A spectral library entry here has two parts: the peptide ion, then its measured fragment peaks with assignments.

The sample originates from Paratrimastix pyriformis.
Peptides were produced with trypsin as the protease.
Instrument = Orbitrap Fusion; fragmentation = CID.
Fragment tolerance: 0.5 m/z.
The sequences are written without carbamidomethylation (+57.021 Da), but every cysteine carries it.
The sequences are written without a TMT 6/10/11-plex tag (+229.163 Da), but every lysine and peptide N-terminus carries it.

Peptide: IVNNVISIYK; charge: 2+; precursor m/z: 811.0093
- 1467.01; 14
- 1463.97; 23
- 1462.95; 25
- 1391.89; 11
- 1278.82; 39 = y(9)
- 1245.76; 26 = b(9)
- 1179.79; 33 = y(8)
- 1138.77; 23
- 1092.58; 30
- 1082.76; 16 = b(8)
- 1065.71; 20
- 1064.78; 35 = b(8)-H2O
- 1031.43; 12
- 1027.01; 14
- 969.52; 27 = b(7)
- 960.52; 14
- 955.59; 17
- 951.62; 18 = y(6) or b(7)-H2O
- 944.92; 14
- 898.38; 29
- 882.69; 49 = b(6)
- 867.58; 23
- 852.52; 56 = y(5)
- 840.65; 17
- 837.34; 14
- 823.95; 11
- 802.53; 80
- 801.84; 22 = parent-H2O²⁺
- 799.35; 21
- 796.28; 19
- 795.52; 13
- 794.27; 16
- 793.37; 19
- 792.60; 18
- 789.79; 100
- 783.25; 19
- 781.38; 30
- 779.09; 20
- 769.40; 57 = b(5)
- 768.37; 13
- 767.47; 29
- 762.50; 64
- 756.14; 13
- 753.07; 55
- 752.07; 23
- 751.14; 20
- 741.32; 29
- 739.44; 62 = y(4)
- 713.43; 69
- 710.47; 14
- 703.91; 11
- 692.10; 19
- 689.70; 31
- 671.32; 15 = b(4) M+1
- 670.33; 42 = b(4)
- 652.44; 18 = y(3) or b(4)-H2O
- 621.03; 12
- 614.45; 14
- 539.48; 62 = y(2)
- 442.26; 20 = b(2)
- 376.48; 31 = y(1)
- 343.23; 18 = b(1)
- 315.24; 19 = a(1)
- 230.25; 11
Match confidence: very strong

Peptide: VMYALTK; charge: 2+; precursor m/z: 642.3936
- 1129.90; 63
- 1128.72; 41
- 1127.94; 1
- 1126.78; 15
- 1125.73; 17
- 1111.66; 5
- 1110.68; 1
- 1056.04; 2
- 1054.69; 17
- 955.66; 100 = y(6)
- 937.57; 1
- 926.61; 5
- 911.68; 1
- 908.67; 16 = b(6)
- 890.46; 2
- 880.48; 1
- 864.46; 3
- 824.60; 60 = y(5)
- 808.85; 3
- 807.42; 31 = b(5)
- 806.30; 3
- 779.32; 3
- 777.98; 7
- 763.71; 4
- 707.22; 1
- 695.48; 3 = b(4) M+1
- 694.34; 40 = b(4)
- 666.40; 3 = a(4)
- 662.41; 4 = y(4) M+1
- 661.42; 43 = y(4)
- 660.73; 2
- 633.37; 13 = parent-H2O²⁺
- 630.31; 1
- 629.31; 2
- 625.84; 1
- 624.54; 4
- 623.23; 46 = b(3)
- 621.41; 1
- 620.41; 14
- 611.28; 6
- 595.39; 10 = a(3)
- 591.50; 3 = y(3) M+1
- 590.33; 35 = y(3)
- 565.07; 5
- 563.65; 1
- 478.31; 2 = y(2) M+1
- 477.32; 39 = y(2)
- 460.36; 47 = b(2)
- 459.33; 3 = y(2)-H2O
- 433.34; 2
- 432.33; 7 = a(2)
- 377.15; 2 = y(1) M+1
- 376.33; 22 = y(1)
- 375.59; 1
- 330.28; 2
- 329.33; 46 = b(1)
- 328.29; 3
- 301.35; 24 = a(1)
- 248.42; 1
- 230.30; 43
- 229.24; 2
- 186.25; 2
Match confidence: very strong

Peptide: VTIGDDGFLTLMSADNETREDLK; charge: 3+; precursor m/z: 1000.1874
- 1766.82; 10 = b(15) M+1
- 1765.96; 15 = b(15)
- 1423.47; 45
- 1422.50; 33
- 1421.43; 21
- 1414.19; 7
- 1413.14; 28
- 1386.10; 9
- 1369.91; 9
- 1336.01; 40 = y(22)²⁺
- 1285.59; 16 = y(21)²⁺
- 1271.63; 8
- 1266.85; 9
- 1258.02; 8
- 1256.55; 84
- 1255.78; 55 = b(21)²⁺
- 1247.74; 9
- 1246.99; 7
- 1234.79; 11
- 1233.70; 10 = y(8)
- 1229.18; 33
- 1200.69; 7
- 1199.75; 10
- 1191.48; 8
- 1147.56; 12 = b(9)
- 1142.99; 46 = y(18)²⁺
- 1085.64; 66
- 1084.90; 25 = y(17)²⁺
- 1076.91; 8
- 1076.22; 14 = y(17)-H2O²⁺
- 991.47; 8
- 989.02; 8
- 988.38; 8
- 985.95; 26
- 982.79; 9 = y(15)²⁺
- 979.71; 16
- 968.67; 8
- 964.51; 10
- 926.78; 8 = y(14)²⁺
- 910.79; 11
- 903.41; 7
- 896.42; 16
- 888.19; 16
- 887.27; 15 = b(7)
- 875.84; 7 = y(13)²⁺
- 865.45; 10
- 831.56; 11 = b(6) M+1
- 830.37; 50 = b(6)
- 819.63; 14 = y(12)²⁺ or y(20)³⁺
- 807.80; 10
- 801.38; 10
- 716.31; 13 = b(5) M+1
- 715.40; 32 = b(5)
- 653.26; 9
- 617.45; 100 = y(8)²⁺
- 604.31; 14 = y(3)
- 543.24; 15 = b(3)
- 496.10; 12
- 490.31; 18 = y(2) M+1
- 489.28; 52 = y(2)
- 446.11; 7
- 430.33; 13 = b(2)
- 376.28; 9 = y(1)
- 329.24; 11 = b(1)
Match confidence: very strong